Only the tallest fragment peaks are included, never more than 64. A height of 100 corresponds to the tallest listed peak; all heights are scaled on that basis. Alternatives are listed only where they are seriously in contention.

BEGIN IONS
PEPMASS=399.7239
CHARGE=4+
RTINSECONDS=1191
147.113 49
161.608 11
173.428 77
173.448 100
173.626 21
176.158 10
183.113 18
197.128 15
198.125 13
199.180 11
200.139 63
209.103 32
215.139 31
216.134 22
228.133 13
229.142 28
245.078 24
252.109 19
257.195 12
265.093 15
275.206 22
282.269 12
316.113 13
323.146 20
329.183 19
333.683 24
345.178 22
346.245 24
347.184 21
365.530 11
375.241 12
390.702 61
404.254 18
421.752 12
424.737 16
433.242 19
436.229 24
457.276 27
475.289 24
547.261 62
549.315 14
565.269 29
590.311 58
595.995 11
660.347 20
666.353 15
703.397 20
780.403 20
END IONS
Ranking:
  SKEIAHNLIDEAKK [0.99]
Molecular formula: C69H118N20O23; Theoretical neutral mass: 1594.8679 Da; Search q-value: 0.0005; Species: Clostridioides difficile; Neutral mass: 1594.866 Da; Stretches of unproven order: S1-K2, I4-H6
Interpreted peaks:
| m/z | ion |
|---|---|
| 147.113 | y1 |
| 173.626 | y3^2+ |
| 198.125 | b2-H2O |
| 216.134 | b2 |
| 229.142 | y4-H2O^2+ |
| 257.195 | y2-H2O |
| 275.206 | y2 |
| 316.113 | int(DEA) |
| 323.146 | int(AHN) |
| 329.183 | int(EAK) |
| 333.683 | b6^2+ |
| 345.178 | b3 |
| 346.245 | y3 |
| 390.702 | b7^2+ |
| 436.229 | int(IAHN) |
| 457.276 | y4-H2O |
| 475.289 | y4 |
| 590.311 | y5 |
| 666.353 | b6 |
| 703.397 | y6 |
| 780.403 | b7 |

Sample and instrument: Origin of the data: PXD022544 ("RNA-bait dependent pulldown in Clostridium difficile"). The sample analysed here came from Clostridioides difficile 630. The sample: strain: 630; material: cell lysate; extract: RNA-bait pull-down eluate (streptavidin beads). Digestion protease: trypsin. Precursors were fragmented using HCD; instrument: Orbitrap Fusion.